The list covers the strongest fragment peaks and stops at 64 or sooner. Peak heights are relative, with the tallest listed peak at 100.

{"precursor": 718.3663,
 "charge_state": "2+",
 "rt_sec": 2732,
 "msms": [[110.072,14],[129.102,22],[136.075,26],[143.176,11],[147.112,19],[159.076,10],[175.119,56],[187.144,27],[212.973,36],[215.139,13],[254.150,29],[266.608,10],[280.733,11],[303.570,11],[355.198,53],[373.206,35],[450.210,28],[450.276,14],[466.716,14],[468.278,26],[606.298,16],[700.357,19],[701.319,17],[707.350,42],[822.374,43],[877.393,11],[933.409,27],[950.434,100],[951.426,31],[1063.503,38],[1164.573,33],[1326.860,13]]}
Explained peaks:
159.076  b2
175.119  y1
187.144  int. TI-CO
215.139  int. TI
254.150  b3-H2O
355.198  b4-H2O
373.206  b4
450.210  y4
466.716  y9-H2O(2+)
468.278  b5-H2O
606.298  y6
707.350  y7
822.374  y8
933.409  y9-NH3
950.434  y9
1063.503  y10
1164.573  y11
Putative peptide: GTITIQDTGVGMSR (confident)
Molecular formula: C58H102N18O22S
Calculated mass: 1434.7137 Da
Bond coverage: 9 of 13
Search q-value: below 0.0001
From protein: Heat shock protein 75 kDa, mitochondrial (TRAP1, Q2TBI4)
Location: 151-164
Precursor neutral mass: 1434.718 Da
Order taken from the database: G1-T2, G9-V10, G11-S13

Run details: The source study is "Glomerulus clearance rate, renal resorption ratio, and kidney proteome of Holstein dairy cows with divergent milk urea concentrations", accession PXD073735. Sample species: Bos taurus. Sample details: strain: German Holstein; material: kidney cortex and medulla; medium: total mixed ration, 15% crude protein. The digestion used trypsin. The mass spectrometer used for acquisition was Q Exactive HF.